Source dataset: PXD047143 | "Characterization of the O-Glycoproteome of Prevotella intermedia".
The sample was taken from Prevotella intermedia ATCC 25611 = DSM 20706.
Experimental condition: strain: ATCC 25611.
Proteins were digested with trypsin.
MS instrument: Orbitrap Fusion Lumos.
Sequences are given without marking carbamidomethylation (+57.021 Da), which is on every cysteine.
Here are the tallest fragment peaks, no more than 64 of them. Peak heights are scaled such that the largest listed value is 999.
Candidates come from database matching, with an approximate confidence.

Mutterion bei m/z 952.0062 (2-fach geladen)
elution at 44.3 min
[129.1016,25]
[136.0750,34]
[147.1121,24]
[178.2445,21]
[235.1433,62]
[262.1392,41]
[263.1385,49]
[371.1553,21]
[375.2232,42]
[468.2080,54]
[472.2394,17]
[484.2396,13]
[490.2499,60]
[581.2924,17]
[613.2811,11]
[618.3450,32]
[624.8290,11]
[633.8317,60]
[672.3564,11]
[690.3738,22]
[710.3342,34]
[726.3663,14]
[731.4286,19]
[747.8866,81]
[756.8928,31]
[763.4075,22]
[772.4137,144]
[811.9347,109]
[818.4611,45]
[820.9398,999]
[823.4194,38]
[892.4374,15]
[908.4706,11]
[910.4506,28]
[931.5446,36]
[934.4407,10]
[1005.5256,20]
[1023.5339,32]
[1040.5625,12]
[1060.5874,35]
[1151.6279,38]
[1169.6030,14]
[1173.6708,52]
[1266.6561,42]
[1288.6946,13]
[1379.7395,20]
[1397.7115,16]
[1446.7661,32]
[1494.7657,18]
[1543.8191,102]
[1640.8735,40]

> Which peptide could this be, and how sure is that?
- VYPPGTDIEISIKDLDK, very strong

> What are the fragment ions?
129.1016 (y1-H2O), 136.0750 (imm Y), 147.1121 (y1), 235.1433 (a2), 262.1392 (y2), 263.1385 (b2), 371.1553 (internal PGTD), 375.2232 (y3), 468.2080 (internal PPGTD), 472.2394 (y4-H2O), 484.2396 (internal PGTDI), 490.2499 (y4), 581.2924 (internal PPGTDI), 613.2811 (internal PGTDIE), 618.3450 (y5), 731.4286 (y6), 763.4075 (y14-H2O^2), 772.4137 (y14^2), 811.9347 (y15-H2O^2), 818.4611 (y7), 820.9398 (y15^2), 931.5446 (y8), 1060.5874 (y9), 1173.6708 (y10), 1288.6946 (y11), 1446.7661 (y13), 1543.8191 (y14), 1640.8735 (y15)

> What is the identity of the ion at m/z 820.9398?
The peak at m/z 820.9398 comes from y15^2, that is, the last 15 residues (PPGTDIEISIKDLDK), charge 2+.